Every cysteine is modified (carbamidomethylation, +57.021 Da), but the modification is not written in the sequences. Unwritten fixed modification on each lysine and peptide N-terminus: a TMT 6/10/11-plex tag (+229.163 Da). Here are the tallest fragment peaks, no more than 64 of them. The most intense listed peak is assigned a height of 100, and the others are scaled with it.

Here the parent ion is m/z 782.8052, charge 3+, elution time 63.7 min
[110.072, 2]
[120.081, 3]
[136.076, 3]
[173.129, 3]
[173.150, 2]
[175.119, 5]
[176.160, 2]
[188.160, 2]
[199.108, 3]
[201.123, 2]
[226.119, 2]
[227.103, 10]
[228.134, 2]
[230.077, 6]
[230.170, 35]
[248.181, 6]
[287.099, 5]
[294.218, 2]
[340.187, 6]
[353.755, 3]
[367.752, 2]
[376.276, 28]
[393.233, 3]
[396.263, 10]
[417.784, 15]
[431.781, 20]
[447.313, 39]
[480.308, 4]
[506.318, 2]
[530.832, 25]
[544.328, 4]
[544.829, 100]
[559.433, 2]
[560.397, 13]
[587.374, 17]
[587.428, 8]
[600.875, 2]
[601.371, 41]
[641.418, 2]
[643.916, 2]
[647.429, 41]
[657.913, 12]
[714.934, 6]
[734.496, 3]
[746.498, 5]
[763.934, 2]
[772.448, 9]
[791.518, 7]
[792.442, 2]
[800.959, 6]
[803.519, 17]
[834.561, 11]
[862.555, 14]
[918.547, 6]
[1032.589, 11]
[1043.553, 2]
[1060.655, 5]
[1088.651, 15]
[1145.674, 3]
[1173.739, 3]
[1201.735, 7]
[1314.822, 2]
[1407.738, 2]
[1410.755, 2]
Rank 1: KFGAPEIINDGVSIAK, probability 0.99
PTMs: only the fixed ones
Molecular formula: C99[13C]12H183N22[15N]3O29
Precursor error: +0.4 ppm
Matched intensity: 84%
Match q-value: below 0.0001
Protein: Chaperonin GroEL 2 (groEL2, Q5N3T6)
Location: 42-57
Protein's organism: Synechococcus sp.
Precursor neutral mass: 2345.394 Da
Residues whose order the peaks leave open: none
Peak assignments: 120.081 = imm F; 173.129 = SI-CO internal; 199.108 = PE-CO internal; 201.123 = SI internal; 226.119 = GAP internal; 227.103 = PE internal; 228.134 = IN internal; 230.077 = ND internal; 230.170 = tag ion; 287.099 = NDG internal; 294.218 = b1++; 340.187 = PEI internal; 367.752 = b2++; 376.276 = y1; 396.263 = b3++; 431.781 = b4++; 447.313 = y2; 480.308 = b5++; 544.829 = b6++; 559.433 = a1; 560.397 = y3; 587.428 = b1; 601.371 = b7++; 647.429 = y4; 657.913 = b8++; 714.934 = b9++; 734.496 = b2; 746.498 = y5; 763.934 = b10-NH3++; 772.448 = b10++; 791.518 = b3; 792.442 = b11-NH3++; 800.959 = b11++; 803.519 = y6; 834.561 = a4; 862.555 = b4; 918.547 = y7; 1032.589 = y8; 1060.655 = a6; 1088.651 = b6; 1145.674 = y9; 1173.739 = a7; 1201.735 = b7; 1314.822 = b8

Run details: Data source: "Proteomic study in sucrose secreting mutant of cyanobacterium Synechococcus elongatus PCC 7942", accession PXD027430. Sample species: Synechococcus elongatus PCC 7942 = FACHB-805. Experimental condition: strain: PCC 7942. Protein cleavage by trypsin. Spectrometer: Q Exactive HF.